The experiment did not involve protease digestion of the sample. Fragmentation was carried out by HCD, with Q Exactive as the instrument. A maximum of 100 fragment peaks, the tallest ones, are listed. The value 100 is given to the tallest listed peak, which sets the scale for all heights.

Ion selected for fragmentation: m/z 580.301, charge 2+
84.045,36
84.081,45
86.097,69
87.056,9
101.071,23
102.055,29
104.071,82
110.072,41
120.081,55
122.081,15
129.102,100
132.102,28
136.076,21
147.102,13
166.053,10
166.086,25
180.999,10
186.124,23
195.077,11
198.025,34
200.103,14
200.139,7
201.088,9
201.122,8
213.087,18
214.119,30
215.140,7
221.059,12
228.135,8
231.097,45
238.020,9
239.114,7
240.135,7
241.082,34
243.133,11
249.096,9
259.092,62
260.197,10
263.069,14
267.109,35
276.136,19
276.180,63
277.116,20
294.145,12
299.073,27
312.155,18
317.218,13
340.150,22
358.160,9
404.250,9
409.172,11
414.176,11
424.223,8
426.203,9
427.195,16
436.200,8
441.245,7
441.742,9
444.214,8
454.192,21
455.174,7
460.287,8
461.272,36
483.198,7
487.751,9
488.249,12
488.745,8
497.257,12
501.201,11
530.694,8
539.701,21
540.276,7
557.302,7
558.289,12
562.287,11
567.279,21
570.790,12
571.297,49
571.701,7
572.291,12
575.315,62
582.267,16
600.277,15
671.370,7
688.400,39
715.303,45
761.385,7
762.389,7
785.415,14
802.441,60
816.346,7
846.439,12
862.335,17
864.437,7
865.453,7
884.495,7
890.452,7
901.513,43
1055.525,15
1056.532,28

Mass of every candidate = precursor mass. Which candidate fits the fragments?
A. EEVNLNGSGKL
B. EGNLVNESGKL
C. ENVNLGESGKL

The peptide is EEVNLNGSGKL (A). Matches among the b and y ions: 11 for A, 4 for B and 4 for C.

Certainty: secure
Ions assigned:
mz,ion
84.045,Imm-E-H2O
84.081,Imm-K-NH3
86.097,Imm-L/I
87.056,Imm-N
102.055,a1
132.102,y1
231.097,a2
241.082,b2-H2O
259.092,b2
260.197,y2
317.218,y3
340.150,b3-H2O
358.160,b3
404.250,y4
441.245,VNLN internal
454.192,b4-H2O
455.174,b4-NH3
461.272,y5
557.302,y6-H2O
558.289,y6-NH3
567.279,b5-H2O
571.297,precursor-H2O^2
575.315,y6
671.370,y7-NH3
688.400,y7
785.415,y8-NH3
802.441,y8
901.513,y9